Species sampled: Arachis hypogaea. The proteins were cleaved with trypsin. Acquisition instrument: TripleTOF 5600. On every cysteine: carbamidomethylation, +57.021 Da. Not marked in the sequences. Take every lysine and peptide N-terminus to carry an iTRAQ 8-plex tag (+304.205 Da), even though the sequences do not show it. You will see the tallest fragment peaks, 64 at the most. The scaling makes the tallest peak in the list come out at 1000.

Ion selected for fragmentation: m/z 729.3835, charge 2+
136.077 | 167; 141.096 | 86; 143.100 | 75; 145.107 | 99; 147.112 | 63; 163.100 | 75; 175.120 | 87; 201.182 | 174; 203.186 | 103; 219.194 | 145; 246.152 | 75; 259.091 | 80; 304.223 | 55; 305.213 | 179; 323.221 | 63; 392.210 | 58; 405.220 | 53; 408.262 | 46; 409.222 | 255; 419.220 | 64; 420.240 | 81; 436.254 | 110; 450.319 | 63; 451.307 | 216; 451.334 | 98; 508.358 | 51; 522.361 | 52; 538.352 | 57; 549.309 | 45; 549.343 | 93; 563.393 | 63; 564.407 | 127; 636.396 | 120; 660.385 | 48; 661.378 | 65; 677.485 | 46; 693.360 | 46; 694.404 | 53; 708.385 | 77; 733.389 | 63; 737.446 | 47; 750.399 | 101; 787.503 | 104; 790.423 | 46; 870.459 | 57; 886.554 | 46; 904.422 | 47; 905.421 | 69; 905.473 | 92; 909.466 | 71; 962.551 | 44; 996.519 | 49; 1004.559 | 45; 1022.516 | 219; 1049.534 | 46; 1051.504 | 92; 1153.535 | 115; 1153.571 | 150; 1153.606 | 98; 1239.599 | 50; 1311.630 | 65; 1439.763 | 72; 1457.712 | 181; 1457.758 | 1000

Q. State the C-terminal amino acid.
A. The residue is arginine (R).

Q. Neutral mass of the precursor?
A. Neutral mass = 2 × (m/z − 1.00728) = 1456.752 Da.

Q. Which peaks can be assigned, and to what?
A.
175.120 y1
246.152 y2
409.222 y3
1022.516 y9
436.254 b1
549.343 b2
750.399 b4
733.389 b4-NH3
408.262 a1
136.077 Y immonium
305.213 tag ion

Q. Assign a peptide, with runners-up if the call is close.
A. MISNIADYAR
Probability correct: 99%

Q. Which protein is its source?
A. Protein ROOT HAIR DEFECTIVE 3 homolog (Ahy_B09g095199, A0A444XDZ6), residues 518 to 527 (other genes whose proteins hold it: 1).

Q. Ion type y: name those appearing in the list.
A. y1, y2, y3 and y9.

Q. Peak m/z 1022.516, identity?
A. m/z 1022.516 is labelled y9, which refers to the last 9 residues (ISNIADYAR), charge 1+.